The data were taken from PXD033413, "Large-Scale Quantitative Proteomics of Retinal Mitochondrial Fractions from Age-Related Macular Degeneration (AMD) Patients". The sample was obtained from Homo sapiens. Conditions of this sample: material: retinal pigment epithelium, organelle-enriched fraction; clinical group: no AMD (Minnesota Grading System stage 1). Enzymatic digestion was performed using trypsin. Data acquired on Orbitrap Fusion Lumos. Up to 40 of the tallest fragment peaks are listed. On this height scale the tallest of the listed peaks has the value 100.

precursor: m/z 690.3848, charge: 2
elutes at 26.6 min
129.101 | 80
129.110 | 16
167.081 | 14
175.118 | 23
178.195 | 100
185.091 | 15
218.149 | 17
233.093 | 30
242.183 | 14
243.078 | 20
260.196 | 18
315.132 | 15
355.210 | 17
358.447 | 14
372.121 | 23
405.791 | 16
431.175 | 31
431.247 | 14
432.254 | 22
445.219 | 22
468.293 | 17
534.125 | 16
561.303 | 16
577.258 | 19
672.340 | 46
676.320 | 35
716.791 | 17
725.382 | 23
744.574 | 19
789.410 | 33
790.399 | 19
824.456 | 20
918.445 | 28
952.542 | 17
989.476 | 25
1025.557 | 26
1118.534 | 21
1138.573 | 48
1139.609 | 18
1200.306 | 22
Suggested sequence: KLDAQVQELHAK
Certainty: firm
Calculated mass: 1378.7569 Da
Share of listed intensity explained: 26%
Bond coverage: 6 of 11
Protein match: Myosin-10 (MYH10, P35580)
Location: 1256-1267
Species: Homo sapiens
Order taken from the database: K1-L2, D3-Q5, Q7-E8, A11-K12
Annotated peaks: 129.10 [y1-18], 218.15 [y2], 242.18 [b2], 355.21 [y3], 468.29 [y4], 725.38 [y6], 824.46 [y7], 1025.56 [b9], 1138.57 [y10]
Probably mixed in: EMEAELEDERK [z=2] - 432.25 [y3], 676.32 [y5], 918.45 [y7], 989.48 [y8]